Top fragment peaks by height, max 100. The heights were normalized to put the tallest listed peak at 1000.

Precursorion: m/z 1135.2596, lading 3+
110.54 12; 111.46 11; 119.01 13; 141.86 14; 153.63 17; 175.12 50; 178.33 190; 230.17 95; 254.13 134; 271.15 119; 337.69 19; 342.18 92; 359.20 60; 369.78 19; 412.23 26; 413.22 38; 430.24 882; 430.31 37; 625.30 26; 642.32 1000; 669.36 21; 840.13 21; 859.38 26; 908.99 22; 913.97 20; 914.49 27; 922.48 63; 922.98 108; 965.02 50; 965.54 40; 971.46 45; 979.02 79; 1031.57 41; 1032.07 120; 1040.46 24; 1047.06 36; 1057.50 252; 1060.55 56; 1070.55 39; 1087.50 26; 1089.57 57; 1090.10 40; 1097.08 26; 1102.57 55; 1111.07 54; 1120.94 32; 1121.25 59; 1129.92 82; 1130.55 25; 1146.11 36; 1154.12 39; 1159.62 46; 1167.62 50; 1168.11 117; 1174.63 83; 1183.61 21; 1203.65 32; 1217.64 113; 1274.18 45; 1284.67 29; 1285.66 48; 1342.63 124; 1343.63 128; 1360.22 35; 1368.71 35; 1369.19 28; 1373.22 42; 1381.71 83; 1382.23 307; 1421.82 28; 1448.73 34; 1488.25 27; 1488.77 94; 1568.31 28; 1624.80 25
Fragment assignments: 175.12 -> y1+ +R, 359.20 -> y3+ +PS, 430.24 -> y4+ +A, 642.32 -> y6+ +PD, 971.46 -> y9+ +LTD, 1070.55 -> y10+ +V, 1284.67 -> y12+ +TL, 1031.57 -> y17++, 271.15 -> b2+ +NR, 669.36 -> b6+, 1057.50 -> b9+ +SWD, 1342.63 -> b12+ +GLD, 922.48 -> b15++ +SGK[TMT6plex], 979.02 -> b16++ +L, 1060.55 -> b17++ +Y, 1111.07 -> b18++ +T, 1167.62 -> b19++ +L, 1381.71 -> b23++, 342.18 -> y3-NH3+, 412.23 -> y4-H2O+, 413.22 -> y4-NH3+, 625.30 -> y6-NH3+, 254.13 -> b2-NH3+, 1040.46 -> b9-NH3+, 913.97 -> b15-NH3++, 1102.57 -> b18-NH3++, 1373.22 -> b23-NH3++, 230.17 -> whole tag, 922.98 -> b15++ 13C, 1168.11 -> b19++ 13C, 1343.63 -> b12+ 13C
Ranking: {"NRPTSISWDGLDSGK[TMT6plex]LYTLVLTDPDAPSR": "99%"}
Matched intensity: 65%
Bond coverage: 14 of 28
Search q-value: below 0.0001
From protein: Phosphatidylethanolamine-binding protein 1 (PEBP1, P30086)
Protein positions: 48-76
Organism: Homo sapiens

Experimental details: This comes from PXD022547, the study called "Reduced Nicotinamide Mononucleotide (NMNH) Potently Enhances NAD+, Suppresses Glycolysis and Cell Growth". The sample analysed here came from Homo sapiens. Digestion was done with trypsin. Instrument: Orbitrap Fusion Lumos (fragmentation by HCD).